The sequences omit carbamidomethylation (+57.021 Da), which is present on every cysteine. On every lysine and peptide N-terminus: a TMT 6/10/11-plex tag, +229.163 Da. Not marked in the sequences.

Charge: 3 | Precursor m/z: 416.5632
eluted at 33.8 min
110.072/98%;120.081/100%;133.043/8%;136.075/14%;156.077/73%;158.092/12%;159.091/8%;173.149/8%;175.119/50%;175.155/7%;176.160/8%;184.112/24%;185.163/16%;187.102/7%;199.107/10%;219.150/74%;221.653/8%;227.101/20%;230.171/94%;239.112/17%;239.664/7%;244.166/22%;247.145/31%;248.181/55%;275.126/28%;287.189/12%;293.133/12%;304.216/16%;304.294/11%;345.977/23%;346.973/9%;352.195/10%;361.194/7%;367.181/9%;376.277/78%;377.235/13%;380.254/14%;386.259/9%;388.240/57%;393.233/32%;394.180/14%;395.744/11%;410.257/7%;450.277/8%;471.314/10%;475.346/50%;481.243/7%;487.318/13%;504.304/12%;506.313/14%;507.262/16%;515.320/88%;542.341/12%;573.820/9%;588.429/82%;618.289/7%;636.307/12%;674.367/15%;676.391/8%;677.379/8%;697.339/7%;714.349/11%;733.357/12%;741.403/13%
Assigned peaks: 156.077 = y1+, 293.133 = y2+, 394.180 = y3+, 507.262 = y4+, 636.307 = y5+, 733.357 = y6+, 367.181 = y6++, 515.320 = b2+, 741.403 = b4+, 618.289 = y5-H2O+, 487.318 = a2+, 352.195 = int. ITH, 110.072 = immonium H, 159.091 = immonium W, 230.171 = intact tag
Best candidate: WVPEITHH, 99%
Modified residues: only the fixed ones | Precursor error: +1.3 ppm | Matched intensity: 31% | Bonds covered: 6 of 7 | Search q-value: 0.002 | Protein match: Cell division control protein 42 homolog (Cdc42, Q8CFN2) | Location: 97-104 | Observed mass: 1246.668 Da | Peptide ends: one end was not made by the enzyme | Residues the ladder does not order: W1-V2

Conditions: Material from Rattus norvegicus was analysed. Sample conditions: material: adenohypophysis; multiplexed conditions: negative control and GnRH (gonadorelin) treated. Proteolysis: trypsin. The spectra come from Q Exactive HF, and fragmentation was by HCD.